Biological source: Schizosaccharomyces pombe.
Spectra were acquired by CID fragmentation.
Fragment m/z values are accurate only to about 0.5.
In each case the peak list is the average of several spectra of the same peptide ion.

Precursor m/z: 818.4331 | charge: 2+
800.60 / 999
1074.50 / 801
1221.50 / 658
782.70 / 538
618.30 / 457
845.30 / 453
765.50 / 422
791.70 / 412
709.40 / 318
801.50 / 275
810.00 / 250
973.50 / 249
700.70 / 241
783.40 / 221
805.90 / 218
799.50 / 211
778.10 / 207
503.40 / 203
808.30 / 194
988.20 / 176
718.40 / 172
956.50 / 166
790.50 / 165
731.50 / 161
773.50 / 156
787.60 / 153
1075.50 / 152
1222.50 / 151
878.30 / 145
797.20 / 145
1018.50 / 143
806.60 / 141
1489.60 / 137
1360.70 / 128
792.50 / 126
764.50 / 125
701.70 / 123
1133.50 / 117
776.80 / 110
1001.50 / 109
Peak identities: y9+ at 1074.50; y10+ at 1221.50; y5+ at 618.30; y7+ at 845.30; b7+ at 791.70; y12-H2O++ at 709.40; y8+ at 973.50; y4+ at 503.40; y12++ at 718.40; y8-NH3+ at 956.50; y6+ at 731.50; b7-H2O+ at 773.50; y9+ isotope at 1075.50; y10+ isotope at 1222.50; b9+ at 1018.50; b13+ at 1489.60; b12+ at 1360.70; b10+ at 1133.50; b9-NH3+ at 1001.50
Top candidate: LSTLFTQNIDNLEK
Match confidence: confident, 99%
Molecular formula: C72H118N18O25
Calculated mass: 1634.8516 Da
Matched intensity: 50%
Bonds covered: 10 of 13
Taxon: Schizosaccharomyces pombe